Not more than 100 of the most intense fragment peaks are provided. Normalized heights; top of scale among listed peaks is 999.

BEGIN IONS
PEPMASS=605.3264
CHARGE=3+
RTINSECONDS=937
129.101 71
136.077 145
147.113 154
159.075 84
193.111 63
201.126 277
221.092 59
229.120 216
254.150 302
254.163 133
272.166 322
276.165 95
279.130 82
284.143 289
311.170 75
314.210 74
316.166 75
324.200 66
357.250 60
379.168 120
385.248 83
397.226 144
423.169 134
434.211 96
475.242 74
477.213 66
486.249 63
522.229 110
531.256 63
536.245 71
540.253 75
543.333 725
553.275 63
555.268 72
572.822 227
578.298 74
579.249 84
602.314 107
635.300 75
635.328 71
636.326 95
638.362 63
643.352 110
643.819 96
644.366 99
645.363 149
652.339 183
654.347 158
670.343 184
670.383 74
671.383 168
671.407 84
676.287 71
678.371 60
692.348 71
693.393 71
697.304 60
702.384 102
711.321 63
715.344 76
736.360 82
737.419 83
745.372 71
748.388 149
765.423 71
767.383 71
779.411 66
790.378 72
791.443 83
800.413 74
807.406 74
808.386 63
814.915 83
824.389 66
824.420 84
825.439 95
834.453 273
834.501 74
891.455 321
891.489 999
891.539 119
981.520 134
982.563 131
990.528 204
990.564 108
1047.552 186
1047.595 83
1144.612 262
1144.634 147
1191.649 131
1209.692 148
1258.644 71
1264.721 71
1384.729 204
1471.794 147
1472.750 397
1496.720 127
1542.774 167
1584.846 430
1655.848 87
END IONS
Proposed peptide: GTIIGNNPGVGYQPWIK
Estimated confidence: 99%
Mods: none | Calculated monoisotopic mass: 1812.9523 Da | Matched intensity: 37% | Backbone bonds with an ion: 12 of 16
Identified fragments:
129.101 → y1-H2O
136.077 → imm Y
147.113 → y1
159.075 → b2
254.150 → b3-H2O
272.166 → b3
311.170 → int PGVG
357.250 → a4
385.248 → b4
397.226 → int PWI
543.333 → y4
572.822 → y10++
652.339 → b7-H2O
670.343 → b7
671.383 → y5
807.406 → b9-NH3
824.420 → b9
834.453 → y6
891.489 → y7
990.528 → y8
1047.552 → y9
1144.612 → y10
1258.644 → y11

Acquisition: The sample material stems from Strongyloides stercoralis. 10,000 iL3 lysed in RapiGest/TEAB with sonication; reduced (TCEP), alkylated (iodoacetamide), trypsin-digested, C18 cleanup. Micro-LC (Halo C18) and nano-LC (PepMap C18) with TripleTOF 5600+ DDA; searched with ProteinPilot/Mascot against S. stercoralis UniProt. Experimental condition: material: infective third-stage larvae (iL3); time: 3 days agar plate culture; extract: RapiGest SF in TEAB lysate, tryptic digest. enzyme=trypsin. Measurements were performed with TripleTOF 5600 as the instrument.